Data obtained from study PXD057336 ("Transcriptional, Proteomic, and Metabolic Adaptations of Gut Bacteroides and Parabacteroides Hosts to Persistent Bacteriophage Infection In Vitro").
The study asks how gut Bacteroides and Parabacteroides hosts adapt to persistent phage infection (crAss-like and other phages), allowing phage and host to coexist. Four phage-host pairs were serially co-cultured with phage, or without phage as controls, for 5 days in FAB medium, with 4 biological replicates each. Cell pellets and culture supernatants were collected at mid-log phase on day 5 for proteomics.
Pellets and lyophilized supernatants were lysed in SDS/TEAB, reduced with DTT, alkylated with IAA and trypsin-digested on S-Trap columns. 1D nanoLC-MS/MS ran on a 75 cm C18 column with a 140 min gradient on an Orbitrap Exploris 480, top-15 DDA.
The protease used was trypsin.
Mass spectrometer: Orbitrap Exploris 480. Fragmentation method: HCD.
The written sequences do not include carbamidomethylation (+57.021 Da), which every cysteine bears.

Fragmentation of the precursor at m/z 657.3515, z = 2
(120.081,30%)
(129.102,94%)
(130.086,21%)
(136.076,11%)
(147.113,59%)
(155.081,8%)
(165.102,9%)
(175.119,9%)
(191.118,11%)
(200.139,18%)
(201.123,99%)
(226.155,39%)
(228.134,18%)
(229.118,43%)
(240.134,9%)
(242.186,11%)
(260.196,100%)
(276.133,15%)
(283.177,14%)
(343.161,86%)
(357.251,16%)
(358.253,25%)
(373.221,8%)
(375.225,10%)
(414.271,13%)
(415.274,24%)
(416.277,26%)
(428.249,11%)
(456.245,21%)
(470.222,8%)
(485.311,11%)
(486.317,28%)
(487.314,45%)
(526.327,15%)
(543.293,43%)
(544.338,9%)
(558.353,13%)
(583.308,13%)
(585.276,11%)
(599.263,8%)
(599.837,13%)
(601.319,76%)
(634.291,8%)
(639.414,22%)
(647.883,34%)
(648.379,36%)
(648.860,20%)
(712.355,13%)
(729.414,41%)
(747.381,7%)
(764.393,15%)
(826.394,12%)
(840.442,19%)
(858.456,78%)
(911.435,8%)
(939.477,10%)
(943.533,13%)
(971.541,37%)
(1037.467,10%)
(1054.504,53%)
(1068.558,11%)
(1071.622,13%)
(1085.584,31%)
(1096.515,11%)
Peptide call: DLNIEKPEDLK (prob. 99%)
Monoisotopic mass: 1312.6874 Da | Precursor mass error: +0.8 ppm | Matched intensity: 64% | Bonds covered: 9 of 10 | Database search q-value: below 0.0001 | Source protein: Bifunctional purine biosynthesis protein PurH (purH, A0A415A727) | Observed mass: 1312.688 Da
Peak labels:
- y2, 260.20
- a2, 201.12
- y1-H2O, 129.10
- b3, 343.16
- y7, 858.46
- y5, 601.32
- y1, 147.11
- b9, 1054.50
- y9^2+, 543.29
- b2, 229.12
- y6, 729.41
- internal-KP, 226.16
- y8, 971.54
- y9, 1085.58
- y1-NH3, 130.09
- b4, 456.25
- y7-H2O, 840.44
- internal-LN-CO, 200.14
- internal-LN, 228.13
- y10^2+, 599.84
- y5-H2O, 583.31
- y2-H2O, 242.19
- y9-NH3, 1068.56
- a4, 428.25
- b8, 939.48
- y3, 375.23
- internal-KPED, 470.22